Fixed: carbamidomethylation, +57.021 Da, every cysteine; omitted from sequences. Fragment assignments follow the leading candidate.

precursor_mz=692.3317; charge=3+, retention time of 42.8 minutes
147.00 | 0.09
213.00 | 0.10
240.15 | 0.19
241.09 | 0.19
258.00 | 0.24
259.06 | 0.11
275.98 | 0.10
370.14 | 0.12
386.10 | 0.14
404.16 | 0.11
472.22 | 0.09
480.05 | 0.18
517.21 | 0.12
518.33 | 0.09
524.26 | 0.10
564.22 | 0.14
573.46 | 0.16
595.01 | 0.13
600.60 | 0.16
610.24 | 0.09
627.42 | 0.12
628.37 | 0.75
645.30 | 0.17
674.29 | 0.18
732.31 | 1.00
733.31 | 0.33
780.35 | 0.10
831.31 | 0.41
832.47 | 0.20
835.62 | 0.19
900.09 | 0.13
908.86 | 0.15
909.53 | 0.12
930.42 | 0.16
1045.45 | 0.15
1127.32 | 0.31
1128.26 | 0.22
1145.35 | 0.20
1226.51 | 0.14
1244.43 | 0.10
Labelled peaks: 147.00 [y1]; 258.00 [y2-H2O]; 275.98 [y2]; 386.10 [y3-H2O]; 404.16 [y3]; 517.21 [y4]; 564.22 [b9-H2O++]; 573.46 [b9++]; 645.30 [y5]; 732.31 [y6]; 733.31 [y6 M+1]; 831.31 [y7]; 832.47 [y7 M+1]; 900.09 [y15-H2O++ or b15++]; 908.86 [y15++]; 930.42 [y8]; 1045.45 [y9]; 1127.32 [b9-H2O]; 1128.26 [b9-H2O M+1]; 1145.35 [b9]; 1244.43 [b10]
Rank 1: EEEQEQKEDVVSQIQEK
Estimated probability: 0.99
Also possible: n/a
Elemental formula: C85H139N23O37; Bonds covered: 10 of 16; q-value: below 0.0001; Source protein: FtsK/SpoIIIE family protein (HMPREF0389_00050, D6GR46); Observed mass: 2073.973 Da; Residues whose order the peaks leave open: E3-E8

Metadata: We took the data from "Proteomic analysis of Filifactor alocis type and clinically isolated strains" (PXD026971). In terms of species, the sample is from Filifactor alocis. Recorded for this sample: material: cells; medium: fastidious anaerobe agar; time: 3 days; extract: tryptic digest (PreOmics iST). The digest was prepared with trypsin. Note that the data were acquired on Orbitrap Fusion with HCD fragmentation. Fragments were measured at unit resolution, so match them within 0.5 m/z.